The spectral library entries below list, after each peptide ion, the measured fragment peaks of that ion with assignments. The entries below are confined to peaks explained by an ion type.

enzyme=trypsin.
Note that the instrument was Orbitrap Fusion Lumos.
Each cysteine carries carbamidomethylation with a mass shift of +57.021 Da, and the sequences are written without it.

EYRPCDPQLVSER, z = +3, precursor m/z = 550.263
136.075 6 immonium Y
175.119 19 y1
187.107 5 int. VS
198.123 3 int. PQ-CO
217.081 3 int. SE
226.118 21 int. PQ
265.118 6 a2
304.161 3 y2
373.117 13 int. PCD
374.166 7 y3-NH3
391.193 50 y3
431.203 29 b3-H2O
449.214 7 b3
490.261 91 y4
529.217 5 int. RPCD
603.344 100 y5
678.844 4 y11²⁺
688.285 11 b5-H2O
706.298 7 b5
714.378 31 y6-NH3
803.312 90 b6-H2O
811.430 25 y7-NH3
821.323 91 b6
828.458 35 y7
918.378 9 b7
1018.438 7 a8
1028.424 13 b8-H2O
1046.435 37 b8
1339.644 4 y11-NH3
1519.726 4 y12
How sure: 0.99

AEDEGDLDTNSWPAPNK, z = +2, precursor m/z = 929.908
102.055 4 immonium E
129.102 16 y1-H2O
130.086 5 y1-NH3
147.113 13 y1
173.092 20 a2
201.087 19 b2
212.103 15 int. PN
216.097 4 int. TN
217.082 9 int. DT
227.066 6 int. ED-H2O
244.128 6 y2-NH3
245.076 25 int. ED
261.155 13 y2
302.097 11 int. DEG
316.113 21 b3
340.199 12 y3-H2O
341.181 15 y3-NH3
358.208 100 y3
380.193 4 int. PAPN
401.164 4 int. GDLD
429.245 13 y4
509.273 5 y5-NH3
526.297 91 y5
712.378 12 y6
799.413 5 y7
913.447 7 y8
1014.498 17 y9
1129.528 24 y10
1242.606 12 y11
1658.738 4 y15
How sure: 0.99